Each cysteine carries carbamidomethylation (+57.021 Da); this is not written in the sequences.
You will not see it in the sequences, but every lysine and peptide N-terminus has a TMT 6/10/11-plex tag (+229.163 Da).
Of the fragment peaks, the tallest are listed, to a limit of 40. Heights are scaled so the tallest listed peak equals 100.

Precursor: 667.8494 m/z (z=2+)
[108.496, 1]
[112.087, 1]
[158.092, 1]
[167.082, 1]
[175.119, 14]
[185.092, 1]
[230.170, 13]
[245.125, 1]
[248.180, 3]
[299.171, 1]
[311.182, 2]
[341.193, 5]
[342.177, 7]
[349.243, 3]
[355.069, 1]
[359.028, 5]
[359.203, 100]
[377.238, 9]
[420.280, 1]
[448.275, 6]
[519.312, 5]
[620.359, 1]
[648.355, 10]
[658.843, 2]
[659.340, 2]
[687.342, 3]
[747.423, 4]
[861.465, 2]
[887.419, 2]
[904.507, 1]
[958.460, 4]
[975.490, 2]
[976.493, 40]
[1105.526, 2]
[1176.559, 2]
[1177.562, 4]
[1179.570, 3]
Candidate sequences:
* FAAEVNDPSR - 99%
Monoisotopic mass: 1333.6829 Da; Precursor error: +1.0 ppm; Intensity explained: 89%; Backbone bonds with an ion: 8 of 9; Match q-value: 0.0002; Organism: Oceanidesulfovibrio marinus; Precursor neutral mass: 1333.684 Da
Fragment annotation:
m/z 175.119: y1
m/z 359.203: y3
m/z 687.342: y6
m/z 887.419: y8
m/z 958.460: y9
m/z 377.238: b1
m/z 448.275: b2
m/z 519.312: b3
m/z 648.355: b4
m/z 747.423: b5
m/z 861.465: b6
m/z 976.493: b7
m/z 158.092: y1-NH3
m/z 245.125: y2-NH3
m/z 341.193: y3-H2O
m/z 342.177: y3-NH3
m/z 349.243: a1
m/z 420.280: a2
m/z 620.359: a4
m/z 658.843: prec-H2O++
m/z 659.340: prec-NH3++
m/z 167.082: int PS-H2O
m/z 185.092: int PS
m/z 112.087: imm(R-NH3)
m/z 230.170: intact tag

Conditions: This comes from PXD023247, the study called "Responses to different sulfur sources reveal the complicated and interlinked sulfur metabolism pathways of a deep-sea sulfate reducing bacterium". The sample under study is from Oceanidesulfovibrio marinus. Sample conditions: run type: fraction series; strain: CS1; material: cells. Cleaved with trypsin. The mass spectrometer used was Q Exactive Plus, with HCD as the fragmentation method.